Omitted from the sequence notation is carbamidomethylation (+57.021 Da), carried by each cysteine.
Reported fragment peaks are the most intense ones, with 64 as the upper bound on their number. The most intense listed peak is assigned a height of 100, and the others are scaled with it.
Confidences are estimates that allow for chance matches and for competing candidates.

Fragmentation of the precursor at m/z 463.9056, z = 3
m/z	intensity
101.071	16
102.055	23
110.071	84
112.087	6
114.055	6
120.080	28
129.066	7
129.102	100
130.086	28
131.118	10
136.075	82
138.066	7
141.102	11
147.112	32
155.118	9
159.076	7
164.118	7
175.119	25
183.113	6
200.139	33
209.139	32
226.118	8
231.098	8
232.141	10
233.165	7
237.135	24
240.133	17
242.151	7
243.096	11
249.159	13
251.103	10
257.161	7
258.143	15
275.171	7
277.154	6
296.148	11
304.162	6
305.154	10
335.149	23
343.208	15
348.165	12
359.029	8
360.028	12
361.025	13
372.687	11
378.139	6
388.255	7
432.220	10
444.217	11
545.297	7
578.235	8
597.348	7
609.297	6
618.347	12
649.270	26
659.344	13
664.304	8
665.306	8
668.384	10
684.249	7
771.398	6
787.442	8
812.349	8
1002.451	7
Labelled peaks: 101.071 [immonium Q]; 102.055 [immonium E]; 110.071 [immonium H]; 129.102 [y1-H2O]; 130.086 [y1-NH3]; 136.075 [immonium Y]; 147.112 [y1]; 209.139 [a2]; 237.135 [b2]; 257.161 [y2-H2O]; 258.143 [y2-NH3]; 275.171 [y2]; 296.148 [b5-H2O^2+]; 305.154 [b5^2+]; 348.165 [b3-H2O]; 388.255 [y3]; 609.297 [b5]; 618.347 [y5]; 1002.451 [b8]
Putative peptide: HVEKDYTELQK
Probability correct: 99%
Modifications: none | Elemental formula: C61H96N16O21 | Theoretical neutral mass: 1388.6936 Da | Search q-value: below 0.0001 | Residues whose order the peaks leave open: H1-V2, E3-D5, T7-E8

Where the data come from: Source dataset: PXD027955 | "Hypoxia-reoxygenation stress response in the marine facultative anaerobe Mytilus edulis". The analysed material came from Mytilus edulis. Conditions of this sample: material: digestive gland mitochondria; extract: phosphoprotein enrichment; treatment: hypoxia-reoxygenation (10 min anoxia, 15 min reoxygenation). Proteins were proteolysed with trypsin. Source instrument: Q Exactive.